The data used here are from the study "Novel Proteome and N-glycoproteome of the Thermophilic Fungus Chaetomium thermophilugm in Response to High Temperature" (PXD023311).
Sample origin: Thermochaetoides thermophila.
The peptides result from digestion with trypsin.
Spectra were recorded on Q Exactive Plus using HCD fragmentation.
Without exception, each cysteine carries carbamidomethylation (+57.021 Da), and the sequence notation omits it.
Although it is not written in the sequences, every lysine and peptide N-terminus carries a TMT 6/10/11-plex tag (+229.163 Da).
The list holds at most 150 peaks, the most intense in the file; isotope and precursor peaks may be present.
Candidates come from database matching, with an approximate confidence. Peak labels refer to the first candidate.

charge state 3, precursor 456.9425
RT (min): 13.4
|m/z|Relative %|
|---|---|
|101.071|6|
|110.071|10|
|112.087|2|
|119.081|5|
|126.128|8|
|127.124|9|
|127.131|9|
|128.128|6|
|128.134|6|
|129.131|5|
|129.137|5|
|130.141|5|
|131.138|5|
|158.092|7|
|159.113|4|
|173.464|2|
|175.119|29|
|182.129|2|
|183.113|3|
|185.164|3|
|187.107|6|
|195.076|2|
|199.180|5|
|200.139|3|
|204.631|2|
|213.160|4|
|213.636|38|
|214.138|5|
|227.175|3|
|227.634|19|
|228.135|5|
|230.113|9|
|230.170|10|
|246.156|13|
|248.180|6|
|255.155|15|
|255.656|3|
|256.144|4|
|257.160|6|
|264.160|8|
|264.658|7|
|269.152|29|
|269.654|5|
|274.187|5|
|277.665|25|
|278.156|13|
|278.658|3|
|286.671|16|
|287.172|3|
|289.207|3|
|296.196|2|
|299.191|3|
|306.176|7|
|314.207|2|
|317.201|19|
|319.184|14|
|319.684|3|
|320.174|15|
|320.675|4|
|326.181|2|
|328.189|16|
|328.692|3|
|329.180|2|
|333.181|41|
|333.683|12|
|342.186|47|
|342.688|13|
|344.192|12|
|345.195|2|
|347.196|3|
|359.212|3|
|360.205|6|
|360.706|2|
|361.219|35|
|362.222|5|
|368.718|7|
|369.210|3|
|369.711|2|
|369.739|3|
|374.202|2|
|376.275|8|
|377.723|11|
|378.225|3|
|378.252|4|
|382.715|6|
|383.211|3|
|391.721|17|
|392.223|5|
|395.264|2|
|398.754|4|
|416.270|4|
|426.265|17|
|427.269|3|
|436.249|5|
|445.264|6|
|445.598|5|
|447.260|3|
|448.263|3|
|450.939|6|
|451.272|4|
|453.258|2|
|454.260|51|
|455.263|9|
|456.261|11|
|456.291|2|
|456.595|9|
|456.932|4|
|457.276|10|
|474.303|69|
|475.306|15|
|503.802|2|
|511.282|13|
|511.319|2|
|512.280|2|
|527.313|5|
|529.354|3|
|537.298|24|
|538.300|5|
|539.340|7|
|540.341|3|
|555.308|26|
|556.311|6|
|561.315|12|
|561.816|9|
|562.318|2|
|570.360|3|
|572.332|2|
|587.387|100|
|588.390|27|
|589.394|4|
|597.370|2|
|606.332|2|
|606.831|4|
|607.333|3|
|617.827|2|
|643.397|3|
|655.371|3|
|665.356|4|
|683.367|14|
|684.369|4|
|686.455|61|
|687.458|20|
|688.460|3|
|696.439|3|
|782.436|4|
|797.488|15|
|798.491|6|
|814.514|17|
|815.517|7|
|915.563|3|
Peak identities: 101.071 immonium Q; 110.071 immonium H; 112.087 immonium R-NH3; 126.128 tag reporter; 127.124 tag reporter; 127.131 tag reporter; 128.128 tag reporter; 128.134 tag reporter; 129.131 tag reporter; 129.137 tag reporter; 130.141 tag reporter; 131.138 tag reporter; 158.092 y1-NH3; 159.113 internal SV-CO; 175.119 y1; 185.164 internal VL-CO; 187.107 internal SV; 199.180 internal LI-CO; 200.139 internal QV-CO; 213.160 internal VL; 227.175 internal LI; 227.634 b2++; 228.135 internal QV; 230.113 internal TQ; 230.170 cleaved tag; 257.160 y2-NH3; 269.152 b3-H2O++; 269.654 b3-H2O++ isotope; 274.187 y2; 278.156 b3++; 278.658 b3++ isotope; 289.207 a1; 296.196 internal LIS-H2O; 314.207 internal LIS; 317.201 b1; 329.180 internal TQV; 333.181 b4-H2O++; 333.683 b4-H2O++ isotope; 342.186 b4++; 342.688 b4++ isotope; 344.192 y3-NH3; 345.195 y3-NH3 isotope; 361.219 y3; 362.222 y3 isotope; 382.715 b5-H2O++; 383.211 b5-NH3++; 391.721 b5++; 392.223 b5++ isotope; 398.754 y7-H2O++; 426.265 a2; 427.269 a2 isotope; 436.249 b2-H2O; 450.939 prec-H2O+++; 451.272 prec-H2O+++ isotope; 454.260 b2; 455.263 b2 isotope; 456.291 y4-H2O; 474.303 y4; 475.306 y4 isotope; 527.313 a3; 537.298 b3-H2O; 538.300 b3-H2O isotope; 555.308 b3; 556.311 b3 isotope; 570.360 y5-NH3; 587.387 y5; 588.390 y5 isotope; 589.394 y5 2nd isotope; 655.371 a4; 665.356 b4-H2O; 683.367 b4; 684.369 b4 isotope; 686.455 y6; 687.458 y6 isotope; 688.460 y6 2nd isotope; 782.436 b5; 797.488 y7-NH3; 798.491 y7-NH3 isotope; 814.514 y7; 815.517 y7 isotope; 915.563 y8
Candidate peptides:
- SHTQVLISVR (99%)
Modified residues: only the fixed ones
Theoretical neutral mass: 1367.8088 Da
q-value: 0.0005
Species: Chaetomium thermophilum
Order not shown by the fragments: none